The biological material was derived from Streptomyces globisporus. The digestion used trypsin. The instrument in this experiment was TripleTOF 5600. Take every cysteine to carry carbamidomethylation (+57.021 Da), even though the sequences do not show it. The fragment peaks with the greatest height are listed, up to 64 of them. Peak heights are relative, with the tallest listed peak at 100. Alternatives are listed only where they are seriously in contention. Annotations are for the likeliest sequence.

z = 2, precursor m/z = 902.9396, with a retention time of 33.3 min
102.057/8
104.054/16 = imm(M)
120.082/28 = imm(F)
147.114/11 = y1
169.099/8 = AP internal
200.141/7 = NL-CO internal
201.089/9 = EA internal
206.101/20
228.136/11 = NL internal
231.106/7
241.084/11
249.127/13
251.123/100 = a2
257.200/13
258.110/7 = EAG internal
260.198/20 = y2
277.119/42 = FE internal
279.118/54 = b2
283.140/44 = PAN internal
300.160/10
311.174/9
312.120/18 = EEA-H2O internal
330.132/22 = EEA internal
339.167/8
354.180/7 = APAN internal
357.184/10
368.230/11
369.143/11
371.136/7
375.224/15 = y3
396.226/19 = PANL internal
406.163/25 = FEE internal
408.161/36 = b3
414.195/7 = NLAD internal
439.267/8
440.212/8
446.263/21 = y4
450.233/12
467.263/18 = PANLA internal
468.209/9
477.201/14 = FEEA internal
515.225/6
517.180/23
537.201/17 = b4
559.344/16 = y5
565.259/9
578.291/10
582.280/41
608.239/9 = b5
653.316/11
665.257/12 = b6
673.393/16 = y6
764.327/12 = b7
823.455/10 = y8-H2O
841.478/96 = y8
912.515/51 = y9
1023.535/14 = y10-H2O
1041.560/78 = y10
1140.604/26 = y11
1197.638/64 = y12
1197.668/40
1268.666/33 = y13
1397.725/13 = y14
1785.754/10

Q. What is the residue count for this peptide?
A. 17 residues.

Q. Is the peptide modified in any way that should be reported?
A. No, none.

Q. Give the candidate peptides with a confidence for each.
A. MFEEAGVEAPANLADLK - 0.99